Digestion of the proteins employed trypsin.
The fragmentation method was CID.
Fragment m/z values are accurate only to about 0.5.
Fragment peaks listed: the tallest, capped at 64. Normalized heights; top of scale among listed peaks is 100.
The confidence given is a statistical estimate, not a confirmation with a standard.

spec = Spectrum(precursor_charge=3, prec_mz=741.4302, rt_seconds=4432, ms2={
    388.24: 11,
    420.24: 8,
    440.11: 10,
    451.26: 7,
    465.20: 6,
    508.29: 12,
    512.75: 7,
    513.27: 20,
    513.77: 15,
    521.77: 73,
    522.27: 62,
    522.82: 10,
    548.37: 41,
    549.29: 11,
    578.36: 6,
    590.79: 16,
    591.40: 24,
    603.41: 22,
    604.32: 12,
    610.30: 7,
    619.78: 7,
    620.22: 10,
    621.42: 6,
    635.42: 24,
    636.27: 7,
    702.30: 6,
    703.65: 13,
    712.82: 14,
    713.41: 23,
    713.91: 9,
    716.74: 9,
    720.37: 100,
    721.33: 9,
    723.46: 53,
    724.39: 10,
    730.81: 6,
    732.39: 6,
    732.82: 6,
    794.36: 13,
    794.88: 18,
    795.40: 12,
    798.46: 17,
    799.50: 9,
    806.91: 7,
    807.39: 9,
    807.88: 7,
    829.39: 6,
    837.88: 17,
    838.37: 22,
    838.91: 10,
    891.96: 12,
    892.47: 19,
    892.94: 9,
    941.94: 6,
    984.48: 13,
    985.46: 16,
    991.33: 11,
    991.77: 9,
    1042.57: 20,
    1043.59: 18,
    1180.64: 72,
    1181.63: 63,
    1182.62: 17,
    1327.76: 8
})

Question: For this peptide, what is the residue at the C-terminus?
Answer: The residue is lysine (K).

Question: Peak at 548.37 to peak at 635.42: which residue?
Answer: Spacing 87.05 -> serine (S), residue mass 87.03.

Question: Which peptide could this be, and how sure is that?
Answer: NPEVGLK(+304.21)PVWYSPK(+304.21), confident, 99%

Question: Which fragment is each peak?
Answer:
ion	m/z
b4	440.11
y1	451.26
b7-H2O^2+	512.75
b7^2+	521.77
y2	548.37
y2 isotope	549.29
y7^2+	590.79
b6	610.30
b9^2+	620.22
y3	635.42
y3 isotope	636.27
b10^2+	713.41
b11^2+	794.36
y4	798.46
y4 isotope	799.50
y8^2+	807.39
b12^2+	837.88
y10^2+	892.47
y5	984.48
b7	1042.57
y7	1180.64
y7 isotope	1181.63

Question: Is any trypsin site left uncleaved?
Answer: Zero missed sites.

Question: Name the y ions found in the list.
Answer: y1, y2, y3, y4, y5, y7, y8 and y10.